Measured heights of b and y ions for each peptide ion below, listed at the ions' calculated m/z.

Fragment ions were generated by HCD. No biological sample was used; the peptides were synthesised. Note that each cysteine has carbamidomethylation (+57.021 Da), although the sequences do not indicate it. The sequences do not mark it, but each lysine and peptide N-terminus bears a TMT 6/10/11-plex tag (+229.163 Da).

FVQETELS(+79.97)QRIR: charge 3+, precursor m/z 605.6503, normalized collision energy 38
175.119 <85> (y1)
222.656 <10> (y3^2+)
286.685 <39> (y4^2+)
288.203 <22> (y2)
377.239 <56> (b1)
444.304 <4> (y3)
476.307 <100> (b2)
572.363 <11> (y4)
604.366 <85> (b3)
733.408 <80> (b4)
834.456 <24> (b5)
963.498 <32> (b6)
1076.583 <3> (b7)

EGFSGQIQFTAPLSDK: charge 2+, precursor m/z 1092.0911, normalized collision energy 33
359.213 <22> (b1)
376.276 <100> (y1)
416.234 <10> (b2)
491.303 <11> (y2)
563.303 <15> (b3)
578.335 <19> (y3)
650.335 <11> (b4)
691.419 <2> (y4)
707.356 <6> (b5)
788.472 <51> (y5)
835.415 <26> (b6)
859.509 <15> (y6)
948.499 <14> (b7)
960.556 <11> (y7)
1076.557 <11> (b8)
1107.625 <8> (y8)
1223.626 <4> (b9)
1235.683 <4> (y9)
1324.673 <3> (b10)
1348.767 <1> (y10)
1395.711 <3> (b11)

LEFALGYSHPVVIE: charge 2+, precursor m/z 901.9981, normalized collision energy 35
148.060 <5> (y1)
261.145 <11> (y2)
343.254 <41> (b1)
360.213 <9> (y3)
472.297 <33> (b2)
556.334 <19> (y5)
619.365 <25> (b3)
624.335 <87> (b9^2+)
672.861 <21> (b10^2+)
690.402 <59> (b4)
722.395 <92> (b11^2+)
771.930 <41> (b12^2+)
803.486 <51> (b5)
828.472 <9> (b13^2+)
860.508 <78> (b6)
1023.571 <62> (b7)
1110.603 <100> (b8)
1247.662 <16> (b9)

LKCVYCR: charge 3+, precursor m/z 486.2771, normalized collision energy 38
175.119 <63> (y1)
335.150 <6> (y2)
343.254 <15> (b1)
350.760 <32> (b2^2+)
430.775 <78> (b3^2+)
480.309 <100> (b4^2+)
498.213 <23> (y3)
557.789 <39> (y6^2+)
561.841 <77> (b5^2+)
597.281 <11> (y4)
641.856 <44> (b6^2+)
757.312 <16> (y5)

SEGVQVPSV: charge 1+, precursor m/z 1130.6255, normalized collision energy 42
205.118 <4> (y2)
302.171 <7> (y3)
317.202 <26> (b1)
446.245 <44> (b2)
503.266 <100> (b3)
602.335 <74> (b4)
730.393 <51> (b5)
829.462 <2> (b6)

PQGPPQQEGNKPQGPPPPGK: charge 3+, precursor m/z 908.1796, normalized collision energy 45
314.205 <6> (y4^2+)
376.276 <17> (y1)
433.297 <13> (y2)
455.282 <52> (b2)
512.303 <47> (b3)
530.350 <64> (y3)
609.356 <11> (b4)
627.403 <100> (y4)
724.456 <50> (y5)
810.449 <5> (b11^2+)
821.508 <14> (y6)
834.467 <13> (b6)
878.530 <13> (y7)
951.515 <6> (b14^2+)
962.526 <10> (b7)
1091.568 <10> (b8)
1103.641 <6> (y9)
1262.633 <13> (b10)